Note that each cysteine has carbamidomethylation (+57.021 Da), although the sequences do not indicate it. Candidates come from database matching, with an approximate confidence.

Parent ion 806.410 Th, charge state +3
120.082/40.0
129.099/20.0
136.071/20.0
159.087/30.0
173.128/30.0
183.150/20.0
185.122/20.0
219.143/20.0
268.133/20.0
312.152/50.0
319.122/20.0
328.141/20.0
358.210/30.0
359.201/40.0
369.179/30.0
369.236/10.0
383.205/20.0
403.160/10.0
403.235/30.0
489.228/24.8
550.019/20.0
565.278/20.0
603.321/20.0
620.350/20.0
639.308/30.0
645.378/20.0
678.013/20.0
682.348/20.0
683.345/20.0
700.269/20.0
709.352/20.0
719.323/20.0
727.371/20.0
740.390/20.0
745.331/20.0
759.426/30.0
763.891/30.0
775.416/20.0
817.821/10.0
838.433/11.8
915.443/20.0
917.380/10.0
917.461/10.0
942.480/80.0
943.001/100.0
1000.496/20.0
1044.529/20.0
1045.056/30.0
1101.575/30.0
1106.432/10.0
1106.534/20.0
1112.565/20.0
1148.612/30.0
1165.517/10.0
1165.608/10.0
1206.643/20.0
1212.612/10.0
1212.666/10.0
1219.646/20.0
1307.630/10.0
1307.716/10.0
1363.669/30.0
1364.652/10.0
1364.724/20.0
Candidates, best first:
#1 ESLGFPLFYGSAEFLNTGKPSR (90%)
Elemental formula: C112H165N27O33
Explained intensity: 28%
Neutral mass: 2416.208 Da
Fragment matches: [(942.480, "y17^2"), (312.152, "b3-H2O"), (120.082, "immonium F"), (359.201, "y3"), (369.179, "b4-H2O"), (759.426, "y7"), (763.891, "y14^2"), (1148.612, "y10"), (645.378, "y6"), (682.348, "y13^2"), (1044.529, "y19^2"), (1219.646, "y11")]

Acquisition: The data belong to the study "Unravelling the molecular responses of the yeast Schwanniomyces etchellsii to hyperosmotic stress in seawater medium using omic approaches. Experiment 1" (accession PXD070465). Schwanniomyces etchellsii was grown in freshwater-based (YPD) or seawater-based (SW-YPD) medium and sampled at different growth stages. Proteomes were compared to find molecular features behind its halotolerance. Sample details: organism: Schwanniomyces etchellsii; strain: CECT 11406; material: yeast cells. The protease here was trypsin. Instrument for these spectra: TripleTOF 6600+.